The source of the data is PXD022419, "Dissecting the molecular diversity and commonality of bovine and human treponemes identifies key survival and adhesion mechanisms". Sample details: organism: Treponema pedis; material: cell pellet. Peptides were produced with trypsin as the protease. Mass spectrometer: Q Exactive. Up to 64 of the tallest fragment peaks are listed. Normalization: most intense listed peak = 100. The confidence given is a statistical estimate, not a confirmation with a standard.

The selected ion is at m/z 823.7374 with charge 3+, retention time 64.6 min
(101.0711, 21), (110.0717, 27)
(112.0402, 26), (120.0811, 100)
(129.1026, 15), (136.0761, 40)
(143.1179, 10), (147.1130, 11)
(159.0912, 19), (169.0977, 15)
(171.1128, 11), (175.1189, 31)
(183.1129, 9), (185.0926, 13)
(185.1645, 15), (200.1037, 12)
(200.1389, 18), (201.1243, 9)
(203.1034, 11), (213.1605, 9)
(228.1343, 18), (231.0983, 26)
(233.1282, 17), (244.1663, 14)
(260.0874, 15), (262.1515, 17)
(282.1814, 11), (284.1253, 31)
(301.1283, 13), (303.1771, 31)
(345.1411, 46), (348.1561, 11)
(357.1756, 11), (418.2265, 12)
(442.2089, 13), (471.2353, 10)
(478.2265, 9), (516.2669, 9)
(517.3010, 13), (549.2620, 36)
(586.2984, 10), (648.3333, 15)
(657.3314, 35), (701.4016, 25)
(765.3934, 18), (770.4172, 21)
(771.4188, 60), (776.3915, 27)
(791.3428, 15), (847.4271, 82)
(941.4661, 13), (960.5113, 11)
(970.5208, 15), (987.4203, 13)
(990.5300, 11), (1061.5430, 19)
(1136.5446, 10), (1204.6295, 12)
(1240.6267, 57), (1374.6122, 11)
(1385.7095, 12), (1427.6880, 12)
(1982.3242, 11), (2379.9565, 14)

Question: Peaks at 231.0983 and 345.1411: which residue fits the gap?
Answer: Gap 114.0428: asparagine (N), residue mass 114.0429.

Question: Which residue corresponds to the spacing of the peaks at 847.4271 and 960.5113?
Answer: The residue mass of leucine or isoleucine (L/I) is 113.0841, which matches the gap of 113.0842.

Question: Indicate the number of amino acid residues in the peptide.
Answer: 24 residues long.

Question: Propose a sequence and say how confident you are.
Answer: TENLEFGTGAVAAM(ox)TLAQVASESR
ID confidence: almost certain
Next best: none close

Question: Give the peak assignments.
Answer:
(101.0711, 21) immonium Q, (110.0717, 27) ?
(112.0402, 26) ?, (120.0811, 100) immonium F
(129.1026, 15) ?, (136.0761, 40) ?
(143.1179, 10) ?, (147.1130, 11) ?
(159.0912, 19) ?, (169.0977, 15) ?
(171.1128, 11) ?, (175.1189, 31) y(1)+
(183.1129, 9) ?, (185.0926, 13) ?
(185.1645, 15) ?, (200.1037, 12) ?
(200.1389, 18) ?, (201.1243, 9) ?
(203.1034, 11) a(2)+, (213.1605, 9) ?
(228.1343, 18) internal-GAV, (231.0983, 26) b(2)+
(233.1282, 17) ?, (244.1663, 14) ?
(260.0874, 15) ?, (262.1515, 17) y(2)+
(282.1814, 11) ?, (284.1253, 31) ?
(301.1283, 13) ?, (303.1771, 31) ?
(345.1411, 46) b(3)+, (348.1561, 11) ?
(357.1756, 11) internal-ENL, (418.2265, 12) ?
(442.2089, 13) ?, (471.2353, 10) ?
(478.2265, 9) y(4)+, (516.2669, 9) ?
(517.3010, 13) ?, (549.2620, 36) y(5)+
(586.2984, 10) ?, (648.3333, 15) y(6)+
(657.3314, 35) ?, (701.4016, 25) ?
(765.3934, 18) ?, (770.4172, 21) ?
(771.4188, 60) ?, (776.3915, 27) y(7)+
(791.3428, 15) ?, (847.4271, 82) y(8)+
(941.4661, 13) ?, (960.5113, 11) y(9)+
(970.5208, 15) ?, (987.4203, 13) ?
(990.5300, 11) ?, (1061.5430, 19) ?
(1136.5446, 10) ?, (1204.6295, 12) ?
(1240.6267, 57) ?, (1374.6122, 11) ?
(1385.7095, 12) ?, (1427.6880, 12) ?
(1982.3242, 11) ?, (2379.9565, 14) ?

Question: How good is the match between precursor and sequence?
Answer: The mass error is +2.0 ppm, as the calculated m/z is 823.7357.